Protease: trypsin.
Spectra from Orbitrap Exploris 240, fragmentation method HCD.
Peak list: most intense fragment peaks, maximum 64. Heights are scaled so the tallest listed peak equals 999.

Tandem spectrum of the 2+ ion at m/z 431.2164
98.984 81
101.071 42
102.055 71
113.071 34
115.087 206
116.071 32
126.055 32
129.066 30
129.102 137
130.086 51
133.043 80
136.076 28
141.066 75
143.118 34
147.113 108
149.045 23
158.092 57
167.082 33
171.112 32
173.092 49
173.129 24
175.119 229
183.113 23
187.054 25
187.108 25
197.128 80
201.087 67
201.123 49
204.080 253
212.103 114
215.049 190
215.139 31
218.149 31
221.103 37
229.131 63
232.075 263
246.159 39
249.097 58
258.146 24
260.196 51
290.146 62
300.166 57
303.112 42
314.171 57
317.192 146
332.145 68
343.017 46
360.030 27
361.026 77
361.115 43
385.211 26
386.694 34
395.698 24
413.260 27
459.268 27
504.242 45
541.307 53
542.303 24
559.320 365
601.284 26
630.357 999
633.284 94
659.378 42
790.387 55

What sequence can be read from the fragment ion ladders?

The precursor sits at m/z 431.2164 with charge 2+, so the neutral mass is 860.418 Da.

y series, read from the C-terminus, starting from water plus a proton (19.018):
y1 175.119: +156.101 = R
y2 246.159: +71.040 = A
y3 317.192: +71.033 = A
y5 559.320: +242.128 = perhaps E + L/I, or K + N (order unknown)
y6 630.357: +71.037 = A
y7 790.387: +160.030 = C(+57.02)
MH+ minus the last y ion: 71.04 = A

b series, read from the N-terminus, starting from a proton (1.007):
b2 232.075: +231.068 = perhaps A + C(+57.02) (order unknown)
b3 303.112: +71.037 = A

These steps get as far as AC(cam)A<242.128>AAR, leaving the gaps open.

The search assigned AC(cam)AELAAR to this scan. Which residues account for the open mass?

- EL: calculated 242.127, observed 242.128
Total: 860.417 Da calculated, 860.418 Da from the precursor.

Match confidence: 0.99
Fragment annotation: immonium E (102.055), immonium C(cam) (133.043), y1-NH3 (158.092), AE-CO internal (173.092), y1 (175.119), AE internal (201.087), a2 (204.080), y2-NH3 (229.131), b2 (232.075), y2 (246.159), y3-NH3 (300.166), b3 (303.112), AEL internal (314.171), y3 (317.192), C(cam)AE internal (361.115), AELA internal (385.211), y7-H2O²⁺ (386.694), y7²⁺ (395.698), y5-H2O (541.307), y5 (559.320), y6 (630.357), y7 (790.387)